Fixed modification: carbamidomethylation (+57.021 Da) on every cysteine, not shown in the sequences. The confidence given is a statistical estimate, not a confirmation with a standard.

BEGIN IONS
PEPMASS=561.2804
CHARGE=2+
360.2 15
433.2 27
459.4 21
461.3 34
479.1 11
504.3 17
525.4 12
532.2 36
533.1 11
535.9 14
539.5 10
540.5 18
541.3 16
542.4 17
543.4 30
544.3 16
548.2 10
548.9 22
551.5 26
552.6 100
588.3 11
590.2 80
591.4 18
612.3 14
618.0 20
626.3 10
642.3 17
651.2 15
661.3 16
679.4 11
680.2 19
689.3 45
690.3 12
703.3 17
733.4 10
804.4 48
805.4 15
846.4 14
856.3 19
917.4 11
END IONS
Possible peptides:
1. FGLDVETGQR - secure, 99%
Theoretical neutral mass: 1120.5513 Da
Mass error: -4.5 ppm
Bonds covered: 6 of 9
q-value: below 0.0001
Neutral mass: 1120.546 Da
Annotation: 360.2 (y3); 433.2 (b4); 459.4 (y8 2+); 461.3 (y4); 532.2 (b5); 533.1 (b5 iso1); 552.6 (parent-H2O 2+); 590.2 (y5); 591.4 (y5 iso1); 661.3 (b6); 689.3 (y6); 690.3 (y6 iso1); 804.4 (y7); 805.4 (y7 iso1); 917.4 (y8)

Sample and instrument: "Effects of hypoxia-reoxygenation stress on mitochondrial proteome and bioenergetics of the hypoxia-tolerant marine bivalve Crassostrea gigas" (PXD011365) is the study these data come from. The sample derives from Magallana gigas. Recorded for this sample: material: gill mitochondria; extract: phosphoprotein-enriched mitochondrial proteins. Protein cleavage by trypsin. Low-resolution MS/MS; allow 0.5 m/z on fragment masses.